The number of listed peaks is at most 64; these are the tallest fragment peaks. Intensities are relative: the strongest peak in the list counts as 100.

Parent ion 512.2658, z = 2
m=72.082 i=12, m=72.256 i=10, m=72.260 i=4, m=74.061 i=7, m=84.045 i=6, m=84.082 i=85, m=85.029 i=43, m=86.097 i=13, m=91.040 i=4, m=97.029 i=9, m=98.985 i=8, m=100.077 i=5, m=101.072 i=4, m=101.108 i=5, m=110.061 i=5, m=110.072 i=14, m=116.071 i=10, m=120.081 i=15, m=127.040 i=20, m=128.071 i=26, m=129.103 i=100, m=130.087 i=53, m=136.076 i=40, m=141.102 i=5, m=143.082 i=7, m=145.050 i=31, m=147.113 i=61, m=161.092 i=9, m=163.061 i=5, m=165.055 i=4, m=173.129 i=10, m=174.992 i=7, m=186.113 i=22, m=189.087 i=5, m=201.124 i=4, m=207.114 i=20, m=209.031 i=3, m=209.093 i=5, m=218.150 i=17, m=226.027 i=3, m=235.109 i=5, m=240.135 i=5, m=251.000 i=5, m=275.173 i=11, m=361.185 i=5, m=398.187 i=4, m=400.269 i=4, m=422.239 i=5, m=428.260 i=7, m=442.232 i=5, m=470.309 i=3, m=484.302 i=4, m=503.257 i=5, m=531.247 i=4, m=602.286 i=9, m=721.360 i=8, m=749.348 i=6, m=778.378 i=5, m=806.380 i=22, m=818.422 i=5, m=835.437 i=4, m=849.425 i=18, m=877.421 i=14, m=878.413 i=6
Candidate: STGREAFGAK
Assignment confidence: almost certain
Competing matches: none
Modified residues: none
Molecular formula: C43H70N14O15
Monoisotopic mass: 1022.5145 Da
Precursor error: +2.5 ppm
Share of listed intensity explained: 54%
Bonds covered: 6 of 9
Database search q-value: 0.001
Precursor neutral mass: 1022.517 Da
Order not fixed by the main ion series: S1-T2, G3-E5
Marked peaks:
74.061	T immonium
84.045	E-18 immonium
84.082	K-17 immonium
101.108	K immonium
120.081	F immonium
129.103	y1-18
130.087	y1-17
147.113	y1
161.092	a2
189.087	b2
201.124	y2-17
218.150	y2
275.173	y3
422.239	y4
503.257	precursor-18^2+
531.247	b5
602.286	b6
721.360	a7
749.348	b7
806.380	b8
818.422	y8-17
835.437	y8
849.425	a9
877.421	b9

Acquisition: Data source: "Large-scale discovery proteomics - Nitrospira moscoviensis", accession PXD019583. organism=Nitrospira moscoviensis. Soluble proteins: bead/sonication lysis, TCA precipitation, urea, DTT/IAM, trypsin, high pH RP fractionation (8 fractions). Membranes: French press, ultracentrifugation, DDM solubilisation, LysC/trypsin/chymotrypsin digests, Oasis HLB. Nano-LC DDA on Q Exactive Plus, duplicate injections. Sample details: strain: M-1; genome: NZ_CP011801.1; material: cells; medium: NOB mineral salts medium with nitrite; setting: membrane bioreactor, steady state; extract: membrane protein fraction (DDM solubilised). The peptides result from digestion with trypsin.